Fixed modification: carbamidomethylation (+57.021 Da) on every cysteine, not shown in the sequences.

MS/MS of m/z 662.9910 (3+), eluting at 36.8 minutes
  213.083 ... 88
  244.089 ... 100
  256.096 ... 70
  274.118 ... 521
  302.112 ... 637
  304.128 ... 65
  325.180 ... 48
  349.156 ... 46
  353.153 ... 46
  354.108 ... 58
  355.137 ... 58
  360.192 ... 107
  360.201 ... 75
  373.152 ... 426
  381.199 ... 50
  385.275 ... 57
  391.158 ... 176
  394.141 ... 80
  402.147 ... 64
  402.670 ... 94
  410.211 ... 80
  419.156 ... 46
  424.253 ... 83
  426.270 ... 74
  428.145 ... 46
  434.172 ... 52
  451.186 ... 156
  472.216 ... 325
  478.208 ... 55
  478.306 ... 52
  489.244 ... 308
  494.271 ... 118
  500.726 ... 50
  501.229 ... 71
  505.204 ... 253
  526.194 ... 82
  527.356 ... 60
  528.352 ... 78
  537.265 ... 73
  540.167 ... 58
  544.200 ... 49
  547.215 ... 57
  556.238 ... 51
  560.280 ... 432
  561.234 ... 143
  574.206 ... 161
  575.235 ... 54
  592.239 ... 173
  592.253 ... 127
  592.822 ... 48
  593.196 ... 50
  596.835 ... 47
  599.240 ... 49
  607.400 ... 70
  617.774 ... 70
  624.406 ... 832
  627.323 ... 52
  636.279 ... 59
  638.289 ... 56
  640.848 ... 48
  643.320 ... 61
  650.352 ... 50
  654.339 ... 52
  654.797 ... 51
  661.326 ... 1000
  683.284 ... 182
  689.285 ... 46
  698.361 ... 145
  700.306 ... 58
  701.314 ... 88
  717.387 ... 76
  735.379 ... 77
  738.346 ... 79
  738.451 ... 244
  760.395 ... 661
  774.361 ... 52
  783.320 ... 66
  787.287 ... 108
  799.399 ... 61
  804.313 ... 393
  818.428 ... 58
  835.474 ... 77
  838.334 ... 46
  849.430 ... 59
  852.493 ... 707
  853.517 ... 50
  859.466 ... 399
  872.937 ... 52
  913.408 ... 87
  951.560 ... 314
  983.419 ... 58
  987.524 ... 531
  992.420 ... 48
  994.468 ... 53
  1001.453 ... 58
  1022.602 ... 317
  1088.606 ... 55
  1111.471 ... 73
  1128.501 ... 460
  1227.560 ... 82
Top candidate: NEFNSPDPVQVVTAEQGR - confident
Modifications: none
Formula: C84H131N25O31
Mass error: +3.5 ppm
Share of listed intensity explained: 45%
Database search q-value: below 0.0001
Species: Caulobacter vibrioides
Precursor neutral mass: 1985.951 Da
Stretches of unproven order: N1-E2, P8-V9, Q16-R18
Ion assignments: 244.09 is b(2), 360.20 is y(3), 373.15 is b(3)-H2O, 391.16 is b(3), 424.25 is PVQV internal, 426.27 is VQVV internal, 472.22 is y(4)-NH3, 489.24 is y(4), 494.27 is y(9) 2+, 505.20 is b(4), 537.27 is PDPVQ internal, 560.28 is y(5), 592.24 is b(5), 643.32 is y(6)-H2O, 661.33 is y(6), 689.29 is b(6), 698.36 is y(13) 2+, 760.40 is y(7), 787.29 is b(7)-NH3, 804.31 is b(7), 859.47 is y(8), 983.42 is b(9)-NH3, 987.52 is y(9), 1111.47 is b(10)-NH3, 1128.50 is b(10), 1227.56 is b(11)

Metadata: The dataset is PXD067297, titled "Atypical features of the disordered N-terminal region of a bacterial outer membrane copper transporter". In terms of species, the sample is from Caulobacter vibrioides NA1000. Experimental condition: strain: NA1000; medium: PYE. Enzyme: trypsin. The spectra were recorded on timsTOF Pro.